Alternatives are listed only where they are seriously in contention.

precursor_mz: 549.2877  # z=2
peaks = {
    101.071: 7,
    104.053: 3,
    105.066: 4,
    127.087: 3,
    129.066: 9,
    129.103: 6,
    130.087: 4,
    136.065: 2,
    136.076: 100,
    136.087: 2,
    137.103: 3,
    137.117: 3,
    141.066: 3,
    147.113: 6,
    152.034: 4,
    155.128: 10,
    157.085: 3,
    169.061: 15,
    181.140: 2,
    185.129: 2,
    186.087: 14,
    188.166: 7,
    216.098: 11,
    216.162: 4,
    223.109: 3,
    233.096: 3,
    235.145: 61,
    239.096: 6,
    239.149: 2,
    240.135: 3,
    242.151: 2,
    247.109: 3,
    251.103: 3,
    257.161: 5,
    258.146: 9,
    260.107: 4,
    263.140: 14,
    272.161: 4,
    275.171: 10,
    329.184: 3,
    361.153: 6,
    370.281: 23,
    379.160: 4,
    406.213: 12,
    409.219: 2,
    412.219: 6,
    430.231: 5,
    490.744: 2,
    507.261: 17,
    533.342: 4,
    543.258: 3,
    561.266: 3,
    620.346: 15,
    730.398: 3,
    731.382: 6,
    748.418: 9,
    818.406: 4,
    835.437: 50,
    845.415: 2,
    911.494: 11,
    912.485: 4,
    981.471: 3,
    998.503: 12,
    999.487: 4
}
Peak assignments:
* 101.071 = imm(Q)
* 104.053 = imm(M)
* 129.103 = y1-H2O
* 130.087 = y1-NH3
* 136.076 = imm(Y)
* 147.113 = y1
* 216.098 = internal SQ
* 223.109 = internal YS-CO
* 233.096 = internal TM
* 235.145 = a2
* 242.151 = internal QL
* 251.103 = internal YS
* 257.161 = y2-H2O
* 258.146 = y2-NH3
* 260.107 = internal MQ
* 263.140 = b2
* 275.171 = y2
* 329.184 = internal SQL
* 361.153 = internal TMQ
* 379.160 = internal YSQ
* 406.213 = y3
* 409.219 = y7-H2O^2
* 430.231 = internal SQLT
* 490.744 = y8-H2O^2
* 507.261 = y4
* 620.346 = y5
* 730.398 = y6-H2O
* 731.382 = y6-NH3
* 818.406 = y7-NH3
* 835.437 = y7
* 981.471 = y8-NH3
* 998.503 = y8
Possible peptides:
#1 VYSQLTMQK	high, 99%
PTMs: none
Molecular formula: C48H80N12O15S
Precursor error: +2.0 ppm
Intensity explained: 69%
Bond coverage: 7 of 8
Protein's organism: Homo sapiens
Residues the ladder does not order: S3-Q4

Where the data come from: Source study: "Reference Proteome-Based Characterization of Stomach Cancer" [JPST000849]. Organism of origin: Homo sapiens. Recorded for this sample: strain: MKN-74; material: cells; health: stomach cancer; fraction: fraction 7. Cleaved with trypsin. Peptides were fragmented with HCD and the spectra were recorded on Q Exactive.